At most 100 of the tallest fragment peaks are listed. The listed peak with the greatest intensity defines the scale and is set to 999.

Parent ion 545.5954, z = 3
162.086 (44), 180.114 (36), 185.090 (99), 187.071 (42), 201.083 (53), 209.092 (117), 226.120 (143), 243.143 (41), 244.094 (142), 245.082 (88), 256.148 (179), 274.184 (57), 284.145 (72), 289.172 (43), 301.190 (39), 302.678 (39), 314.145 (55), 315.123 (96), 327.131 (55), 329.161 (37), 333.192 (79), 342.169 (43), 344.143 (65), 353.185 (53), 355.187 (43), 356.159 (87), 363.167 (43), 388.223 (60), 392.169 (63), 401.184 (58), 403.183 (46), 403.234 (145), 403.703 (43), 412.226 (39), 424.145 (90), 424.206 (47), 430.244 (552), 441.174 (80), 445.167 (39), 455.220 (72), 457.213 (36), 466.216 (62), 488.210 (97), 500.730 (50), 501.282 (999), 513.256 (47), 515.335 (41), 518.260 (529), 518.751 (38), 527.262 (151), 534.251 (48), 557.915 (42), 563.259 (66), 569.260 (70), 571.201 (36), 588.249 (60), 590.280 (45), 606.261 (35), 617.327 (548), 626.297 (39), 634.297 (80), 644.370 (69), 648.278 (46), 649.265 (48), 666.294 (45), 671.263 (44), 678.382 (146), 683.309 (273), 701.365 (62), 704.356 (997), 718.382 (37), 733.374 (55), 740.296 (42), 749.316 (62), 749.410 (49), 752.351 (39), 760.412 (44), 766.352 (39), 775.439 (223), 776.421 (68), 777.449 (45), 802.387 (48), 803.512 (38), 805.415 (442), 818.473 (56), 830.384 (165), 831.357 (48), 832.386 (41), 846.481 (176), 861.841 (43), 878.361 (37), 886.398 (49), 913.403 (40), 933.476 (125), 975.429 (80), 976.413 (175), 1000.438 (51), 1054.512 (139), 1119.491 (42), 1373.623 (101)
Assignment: NKPDNGGFTSVDEVR
Certainty: 99%
Lower-ranked matches: none
Formula: C68H107N21O26; Theoretical neutral mass: 1633.7696 Da; Matched intensity: 40%; Precursor neutral mass: 1633.764 Da; Residues the ladder does not order: N1-K2, P3-D4, V14-R15
Assigned peaks: 274.18 (y2 +VR), 403.23 (y3 +E), 518.26 (y4 +D), 617.33 (y5 +V), 704.36 (y6 +S), 805.42 (y7 +T), 243.14 (b2 +NK), 455.22 (b4 +PD), 569.26 (b5 +N), 626.30 (b6 +G), 683.31 (b7 +G), 830.38 (b8 +F), 466.22 (b9(2+) +T), 752.35 (y14-NH3(2+)), 226.12 (b2-NH3), 162.09 (b3-NH3(2+)), 666.29 (b7-NH3), 913.40 (b9-H2O), 457.21 (b9-H2O(2+)), 1000.44 (b10-H2O), 500.73 (b10-H2O(2+)), 802.39 (a8), 327.13 (int. PDN), 344.14 (int. VDE), 363.17 (int. GGFT), 403.18 (int. TSVD), 441.17 (int. PDNGG)

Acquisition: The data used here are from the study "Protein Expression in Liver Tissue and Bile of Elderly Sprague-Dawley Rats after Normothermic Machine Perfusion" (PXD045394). The sample originates from Rattus norvegicus. Recorded for this sample: strain: Sprague-Dawley; material: liver tissue. Proteins were subjected to digestion with trypsin. For these measurements the instrument was impact II.